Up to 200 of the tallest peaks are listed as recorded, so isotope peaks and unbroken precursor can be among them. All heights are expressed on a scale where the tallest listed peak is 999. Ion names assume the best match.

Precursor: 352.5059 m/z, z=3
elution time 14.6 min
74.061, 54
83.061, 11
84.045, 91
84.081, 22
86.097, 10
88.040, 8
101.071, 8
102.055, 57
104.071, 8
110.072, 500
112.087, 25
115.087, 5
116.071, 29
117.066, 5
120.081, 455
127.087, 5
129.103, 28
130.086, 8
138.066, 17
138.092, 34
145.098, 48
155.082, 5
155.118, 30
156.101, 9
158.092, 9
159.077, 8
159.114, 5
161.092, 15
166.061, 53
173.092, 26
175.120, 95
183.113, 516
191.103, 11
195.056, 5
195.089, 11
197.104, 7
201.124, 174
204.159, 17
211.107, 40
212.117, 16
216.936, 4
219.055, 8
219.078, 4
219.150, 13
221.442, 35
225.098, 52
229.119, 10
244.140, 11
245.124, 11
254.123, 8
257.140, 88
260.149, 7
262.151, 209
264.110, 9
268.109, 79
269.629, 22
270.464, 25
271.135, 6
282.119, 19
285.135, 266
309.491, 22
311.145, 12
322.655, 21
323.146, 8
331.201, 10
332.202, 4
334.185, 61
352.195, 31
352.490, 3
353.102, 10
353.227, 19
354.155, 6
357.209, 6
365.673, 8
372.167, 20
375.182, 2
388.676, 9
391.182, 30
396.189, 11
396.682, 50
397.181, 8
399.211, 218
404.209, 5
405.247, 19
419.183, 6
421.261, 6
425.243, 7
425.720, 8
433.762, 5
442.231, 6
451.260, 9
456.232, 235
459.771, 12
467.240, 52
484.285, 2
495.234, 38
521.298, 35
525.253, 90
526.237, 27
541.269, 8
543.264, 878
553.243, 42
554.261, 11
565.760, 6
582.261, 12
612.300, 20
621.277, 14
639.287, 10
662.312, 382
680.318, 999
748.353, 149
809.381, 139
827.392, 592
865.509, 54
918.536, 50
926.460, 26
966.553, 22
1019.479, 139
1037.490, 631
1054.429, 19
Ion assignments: 175.120 y1+, 262.151 y2+, 399.211 y3+, 456.232 y4+, 543.264 y5+, 680.318 y6+, 827.392 y7+, 926.460 y8+, 309.491 y8+++, 229.119 b2+, 158.092 y1-NH3+, 244.140 y2-H2O+, 245.124 y2-NH3+, 191.103 y3-H2O++, 525.253 y5-H2O+, 526.237 y5-NH3+, 662.312 y6-H2O+, 809.381 y7-H2O+, 211.107 b2-H2O+, 495.234 b4-H2O+, 639.287 b6-H2O+, 388.676 b7-H2O++, 102.055 a1+, 201.124 a2+, 195.089 int GH, 197.104 int HS-CO, 225.098 int HS, 257.140 int FH-CO, 264.110 int HSG-H2O, 282.119 int HSG, 285.135 int FH, 354.155 int FHS-H2O, 372.167 int FHS, 84.045 imm(E-H2O), 110.072 imm(H), 112.087 imm(R-NH3), 120.081 imm(F)
Likeliest peptide: EVFHSGHSR (0.99)
Molecular formula: C45H66N16O14 | Intensity explained: 67% | Cleavages seen: 8 of 8 | From protein: Early estrogen-induced gene 1 protein (EEIG1, Q5T9C2) | Protein positions: 220-228

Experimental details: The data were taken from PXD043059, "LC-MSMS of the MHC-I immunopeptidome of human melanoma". organism=Homo sapiens. Sample details: extract: MHC class I immunoprecipitated peptides. No protease was added before measurement. Acquisition instrument: orbitrap.